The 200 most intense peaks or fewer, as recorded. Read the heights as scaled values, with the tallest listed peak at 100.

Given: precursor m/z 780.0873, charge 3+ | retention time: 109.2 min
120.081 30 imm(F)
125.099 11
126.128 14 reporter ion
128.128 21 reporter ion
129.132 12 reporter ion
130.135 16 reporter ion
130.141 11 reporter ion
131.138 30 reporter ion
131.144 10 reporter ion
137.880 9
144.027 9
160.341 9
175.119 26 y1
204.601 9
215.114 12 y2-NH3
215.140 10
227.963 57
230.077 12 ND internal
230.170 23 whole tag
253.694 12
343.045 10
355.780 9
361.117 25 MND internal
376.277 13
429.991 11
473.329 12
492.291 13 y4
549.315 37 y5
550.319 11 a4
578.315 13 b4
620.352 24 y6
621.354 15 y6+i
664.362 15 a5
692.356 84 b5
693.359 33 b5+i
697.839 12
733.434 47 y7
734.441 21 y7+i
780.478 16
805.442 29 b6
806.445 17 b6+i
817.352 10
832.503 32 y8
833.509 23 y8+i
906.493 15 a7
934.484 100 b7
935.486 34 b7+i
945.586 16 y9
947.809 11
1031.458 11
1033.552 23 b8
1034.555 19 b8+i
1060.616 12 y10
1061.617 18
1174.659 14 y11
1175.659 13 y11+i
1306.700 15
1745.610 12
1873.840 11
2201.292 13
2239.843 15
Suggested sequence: [+229.1629]-FSGGNLEVMNDLVLAGFLGR, probability 99%
Explained intensity: 74%
Bond coverage: 14 of 19
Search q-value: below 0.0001
Taxon: Drosophila melanogaster
Neutral mass: 2337.240 Da
Order not fixed by the main ion series: F1-G4, F17-G19

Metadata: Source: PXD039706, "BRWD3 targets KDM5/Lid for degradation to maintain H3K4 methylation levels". Source organism: Drosophila melanogaster. The sample: material: embryos; time: 18-24 h after egg laying; extract: anti-HA immunoprecipitation; mixed conditions: BRWD3-HA IP and Oregon-R control IP, 3 replicates each. Proteins were digested with trypsin. Instrument and fragmentation method: Orbitrap Fusion, HCD.